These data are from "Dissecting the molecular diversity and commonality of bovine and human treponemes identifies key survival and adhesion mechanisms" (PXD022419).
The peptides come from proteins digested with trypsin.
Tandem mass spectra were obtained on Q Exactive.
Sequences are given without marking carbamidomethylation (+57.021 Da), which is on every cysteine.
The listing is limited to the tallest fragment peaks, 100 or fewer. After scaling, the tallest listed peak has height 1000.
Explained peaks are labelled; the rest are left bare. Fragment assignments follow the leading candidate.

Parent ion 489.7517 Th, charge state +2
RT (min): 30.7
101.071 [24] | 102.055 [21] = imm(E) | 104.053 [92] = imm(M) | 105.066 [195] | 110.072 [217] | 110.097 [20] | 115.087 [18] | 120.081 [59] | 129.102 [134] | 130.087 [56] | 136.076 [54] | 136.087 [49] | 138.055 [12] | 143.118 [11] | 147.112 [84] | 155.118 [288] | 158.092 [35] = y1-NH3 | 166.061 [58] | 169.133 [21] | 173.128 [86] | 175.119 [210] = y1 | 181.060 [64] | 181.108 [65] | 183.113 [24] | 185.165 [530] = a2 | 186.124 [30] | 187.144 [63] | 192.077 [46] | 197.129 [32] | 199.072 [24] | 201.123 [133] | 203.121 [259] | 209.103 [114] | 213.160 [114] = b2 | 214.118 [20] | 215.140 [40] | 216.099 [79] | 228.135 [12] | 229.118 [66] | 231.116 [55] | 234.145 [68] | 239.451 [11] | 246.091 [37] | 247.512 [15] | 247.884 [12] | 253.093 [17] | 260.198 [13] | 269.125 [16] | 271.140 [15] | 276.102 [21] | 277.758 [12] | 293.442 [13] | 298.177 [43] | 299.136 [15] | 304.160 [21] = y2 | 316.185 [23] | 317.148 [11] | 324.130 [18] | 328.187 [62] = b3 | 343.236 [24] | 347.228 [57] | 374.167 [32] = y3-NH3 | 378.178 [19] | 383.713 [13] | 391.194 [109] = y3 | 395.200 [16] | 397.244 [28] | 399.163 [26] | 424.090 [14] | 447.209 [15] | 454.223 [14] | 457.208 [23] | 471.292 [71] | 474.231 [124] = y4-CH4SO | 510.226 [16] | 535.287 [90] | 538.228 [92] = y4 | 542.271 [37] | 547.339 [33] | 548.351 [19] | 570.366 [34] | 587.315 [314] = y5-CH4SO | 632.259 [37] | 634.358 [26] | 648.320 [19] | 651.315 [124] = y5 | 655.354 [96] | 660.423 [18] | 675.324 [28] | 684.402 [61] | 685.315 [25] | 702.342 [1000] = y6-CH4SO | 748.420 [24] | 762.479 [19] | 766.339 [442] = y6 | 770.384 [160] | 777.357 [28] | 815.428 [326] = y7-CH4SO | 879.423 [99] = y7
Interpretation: VLDLM[+15.9949]SER
Reliability: 0.99
Competing matches: n/a
Modifications: oxidation on M5; Molecular formula: C40H71N11O15S; Calculated monoisotopic mass: 977.4852 Da; Bonds covered: 7 of 7; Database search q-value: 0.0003; Residues the ladder does not order: none